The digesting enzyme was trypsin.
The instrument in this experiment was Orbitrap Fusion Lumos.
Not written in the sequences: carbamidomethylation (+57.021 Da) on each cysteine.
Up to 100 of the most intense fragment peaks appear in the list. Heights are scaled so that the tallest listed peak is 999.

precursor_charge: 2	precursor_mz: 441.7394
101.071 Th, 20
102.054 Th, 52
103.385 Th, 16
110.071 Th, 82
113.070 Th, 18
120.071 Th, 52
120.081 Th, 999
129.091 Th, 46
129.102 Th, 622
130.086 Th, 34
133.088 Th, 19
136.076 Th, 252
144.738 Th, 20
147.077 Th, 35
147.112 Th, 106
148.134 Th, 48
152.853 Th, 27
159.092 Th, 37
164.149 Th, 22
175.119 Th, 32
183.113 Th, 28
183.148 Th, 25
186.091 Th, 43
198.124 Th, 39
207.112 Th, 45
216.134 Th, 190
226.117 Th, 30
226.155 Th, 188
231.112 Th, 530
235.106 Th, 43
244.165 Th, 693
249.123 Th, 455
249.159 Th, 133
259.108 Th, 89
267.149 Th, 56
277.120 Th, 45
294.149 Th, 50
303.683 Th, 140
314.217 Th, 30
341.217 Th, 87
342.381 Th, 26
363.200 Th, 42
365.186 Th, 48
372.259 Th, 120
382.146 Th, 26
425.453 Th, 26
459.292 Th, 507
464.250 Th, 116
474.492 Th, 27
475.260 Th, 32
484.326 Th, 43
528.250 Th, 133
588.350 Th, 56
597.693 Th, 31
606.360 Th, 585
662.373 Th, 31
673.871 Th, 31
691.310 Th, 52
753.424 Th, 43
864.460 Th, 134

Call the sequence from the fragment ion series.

Precursor (2+) at m/z 441.7394: neutral mass 881.464 Da.

Beginning at water plus a proton (19.018), read the y ions from the C-terminus:
y1 147.112: +128.094 = K
y2 244.165: +97.053 = P
y3 372.259: +128.094 = K
y4 459.292: +87.033 = S
y5 606.360: +147.068 = F
y6 753.424: +147.064 = F
Last y ion to whole peptide (MH+): 129.05 = E

The matching sequence is EFFSKPK, which has a calculated mass of 881.465 Da.

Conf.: 99%
Peak labels:
y1: 147.11
y2: 244.17
y3: 372.26
y4: 459.29
y5: 606.36
y5^2: 303.68
y6: 753.42
b2: 277.12
y1-H2O: 129.10
y1-NH3: 130.09
y2-H2O: 226.16
y5-H2O: 588.35
b2-H2O: 259.11
a1: 102.05
a2: 249.12
int. SK-H2O: 198.12
int. FS-CO: 207.11
int. SK: 216.13
int. FS: 235.11
int. FSK: 363.20
imm(F): 120.08